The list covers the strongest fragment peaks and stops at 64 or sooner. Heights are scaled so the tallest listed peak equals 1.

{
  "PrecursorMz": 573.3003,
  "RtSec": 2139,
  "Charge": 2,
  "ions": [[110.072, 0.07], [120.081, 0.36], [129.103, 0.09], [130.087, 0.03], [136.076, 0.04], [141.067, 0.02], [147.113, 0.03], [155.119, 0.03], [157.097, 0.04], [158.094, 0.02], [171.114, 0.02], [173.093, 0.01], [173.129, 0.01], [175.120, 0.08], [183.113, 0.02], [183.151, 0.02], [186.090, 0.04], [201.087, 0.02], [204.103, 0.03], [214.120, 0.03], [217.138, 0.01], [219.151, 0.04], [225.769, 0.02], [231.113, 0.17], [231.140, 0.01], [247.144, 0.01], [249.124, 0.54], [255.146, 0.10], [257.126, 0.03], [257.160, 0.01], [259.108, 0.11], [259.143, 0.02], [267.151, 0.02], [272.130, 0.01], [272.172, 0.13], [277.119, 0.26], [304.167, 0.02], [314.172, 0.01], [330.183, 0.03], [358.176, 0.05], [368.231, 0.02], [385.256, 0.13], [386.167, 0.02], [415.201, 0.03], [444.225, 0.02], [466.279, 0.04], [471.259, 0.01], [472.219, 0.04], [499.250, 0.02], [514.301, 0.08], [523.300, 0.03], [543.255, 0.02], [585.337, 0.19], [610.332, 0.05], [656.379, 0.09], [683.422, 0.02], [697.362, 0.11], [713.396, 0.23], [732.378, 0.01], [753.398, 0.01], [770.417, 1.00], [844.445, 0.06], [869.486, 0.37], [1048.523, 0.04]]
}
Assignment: EFVGGAAELPR (99%)
Modified residues: none
Molecular formula: C51H80N14O16
Monoisotopic mass: 1144.5877 Da
Precursor error: -1.4 ppm
Share of listed intensity explained: 76%
Bond coverage: 9 of 10
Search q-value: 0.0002
Precursor neutral mass: 1144.586 Da
Order not shown by the fragments: E1-F2
Matched peaks: y8 at 770.417 | a2 at 249.124 | y9 at 869.486 | imm(F) at 120.081 | b2 at 277.119 | y7 at 713.396 | y5 at 585.337 | y2 at 272.172 | y3 at 385.256 | b2-H2O at 259.108 | y2-NH3 at 255.146 | y6 at 656.379 | y4 at 514.301 | y1 at 175.120 | b3-H2O at 358.176 | int(FV-CO) at 219.151 | b5-H2O at 472.219 | b4-H2O at 415.201 | int(VGG) at 214.120 | int(GGAA) at 257.126 | y3-NH3 at 368.231 | y1-NH3 at 158.094 | int(AE) at 201.087 | b6-H2O at 543.255 | y8-NH3 at 753.398 | int(FV) at 247.144 | int(AE-CO) at 173.093 | int(AEL) at 314.172
Likely co-fragmented peptide: VGFFSSGPPPR/2 at m/z 574.30, with b2 at 157.097 | b3 at 304.167 | y4 at 466.279 | y5 at 523.300 | y6 at 610.332 | y7 at 697.362 | y10 at 1048.523

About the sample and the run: The material is from Triticum aestivum. Sample details: material: protoplasts; genotype: transient expression of TaSGT1-GFP; treatment: bait TaSGT1-GFP; time: 16 h after transfection; extract: immunoprecipitation eluate. Enzyme used for proteolysis: trypsin. Ion dissociation was performed by HCD.